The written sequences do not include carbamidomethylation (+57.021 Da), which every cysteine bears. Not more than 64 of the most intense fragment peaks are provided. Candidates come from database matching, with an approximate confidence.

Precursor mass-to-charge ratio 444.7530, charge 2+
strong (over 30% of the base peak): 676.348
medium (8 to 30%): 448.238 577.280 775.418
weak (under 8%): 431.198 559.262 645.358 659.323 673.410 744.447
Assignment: LVVELCR 0.99
Mods: only the fixed ones | Formula: C38H69N11O11S | Monoisotopic mass: 887.4899 Da | Precursor mass error: +1.8 ppm | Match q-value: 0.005
Peaks accounted for:
448.238 → y3+
559.262 → y4-H2O+
577.280 → y4+
659.323 → y5-NH3+
676.348 → y5+
775.418 → y6+

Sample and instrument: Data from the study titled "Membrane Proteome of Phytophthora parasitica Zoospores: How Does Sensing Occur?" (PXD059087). The specimen is from Phytophthora nicotianae. The sample: material: zoospore flagella membrane fraction; time: zoospore stage; medium: V8 liquid medium, then 2% water agar for 7 days, zoospores released in water; extract: membrane-enriched (Mem-PER), SDS-PAGE gel band in-gel tryptic digest. The digestion used trypsin. The data come from timsTOF Pro.